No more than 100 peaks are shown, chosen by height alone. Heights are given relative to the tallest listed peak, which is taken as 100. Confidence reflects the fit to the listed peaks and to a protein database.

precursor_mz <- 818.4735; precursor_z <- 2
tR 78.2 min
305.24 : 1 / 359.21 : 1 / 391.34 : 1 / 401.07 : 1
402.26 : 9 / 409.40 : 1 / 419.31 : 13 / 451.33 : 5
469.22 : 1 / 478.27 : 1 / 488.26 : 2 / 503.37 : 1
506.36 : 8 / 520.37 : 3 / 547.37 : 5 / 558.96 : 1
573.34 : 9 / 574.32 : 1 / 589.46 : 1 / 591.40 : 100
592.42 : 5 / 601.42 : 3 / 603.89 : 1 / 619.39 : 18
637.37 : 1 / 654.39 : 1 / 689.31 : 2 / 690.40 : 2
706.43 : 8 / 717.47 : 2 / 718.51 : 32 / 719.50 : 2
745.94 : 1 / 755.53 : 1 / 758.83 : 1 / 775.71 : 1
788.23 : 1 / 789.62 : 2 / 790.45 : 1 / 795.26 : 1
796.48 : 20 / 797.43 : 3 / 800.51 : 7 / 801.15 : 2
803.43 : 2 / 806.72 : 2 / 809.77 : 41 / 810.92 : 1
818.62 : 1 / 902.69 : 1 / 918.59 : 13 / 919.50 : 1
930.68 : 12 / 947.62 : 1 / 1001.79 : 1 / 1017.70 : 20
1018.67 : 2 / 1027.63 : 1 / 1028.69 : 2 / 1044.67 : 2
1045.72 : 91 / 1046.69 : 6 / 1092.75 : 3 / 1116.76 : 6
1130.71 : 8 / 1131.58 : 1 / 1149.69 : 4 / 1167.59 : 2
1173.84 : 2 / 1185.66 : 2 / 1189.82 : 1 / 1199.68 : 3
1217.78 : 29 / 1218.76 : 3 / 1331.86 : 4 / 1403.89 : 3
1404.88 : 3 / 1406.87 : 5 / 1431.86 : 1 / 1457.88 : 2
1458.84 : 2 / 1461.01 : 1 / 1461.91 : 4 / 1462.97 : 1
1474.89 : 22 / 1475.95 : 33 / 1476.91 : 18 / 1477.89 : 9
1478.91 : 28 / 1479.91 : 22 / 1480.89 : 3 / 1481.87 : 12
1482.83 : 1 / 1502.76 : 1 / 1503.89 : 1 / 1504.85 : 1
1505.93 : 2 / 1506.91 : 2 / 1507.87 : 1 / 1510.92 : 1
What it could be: {"(tmtpro)-NSIVVIDATPFR": 0.99}
Chemical formula: C68[13C]7H123N17[15N]2O21
Calculated monoisotopic mass: 1634.9316 Da
Precursor error: +0.5 ppm
Bond coverage: 7 of 11
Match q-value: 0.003
From protein: Small ribosomal subunit protein eS8 (RpS8, Q8MLY8)
Protein's organism: Drosophila melanogaster
Observed mass: 1634.932 Da
Assigned peaks:
y3-NH3 402.26
y3 or b1 419.31
b2 506.36
y4 520.37
y5-H2O 573.34
y5 or a3 591.40
b3-H2O 601.42
b3 619.39
y6 706.43
b4 718.51
b4 iso1 719.50
b5-NH3 800.51
parent-H2O 2+ 809.77
y8 918.59
y8 iso1 919.50
b6 930.68
y9 1017.70
y9 iso1 1018.67
b7-NH3 1028.69
b7 1045.72
b7 iso1 1046.69
b8 1116.76
y10 1130.71
y10 iso1 1131.58
y11 or b9 1217.78
b11 1461.91
b11 iso1 1462.97

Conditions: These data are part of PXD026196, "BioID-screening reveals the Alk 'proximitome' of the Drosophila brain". Sample from Drosophila melanogaster. Streptavidin pull-down of biotinylated proteins from larval brains, on-bead LysC/trypsin digestion, TMTpro labelling, high-pH reversed-phase fractionation; nanoLC C18 on Orbitrap Fusion Lumos, data-dependent SPS-MS3 reporter quantitation. Sample conditions: material: larval brain; extract: streptavidin pull-down of biotinylated proteins. enzyme=trypsin. The instrument in this experiment was Orbitrap Fusion Lumos; ions were fragmented by CID. The fragment scans are low resolution (about ±0.5 m/z).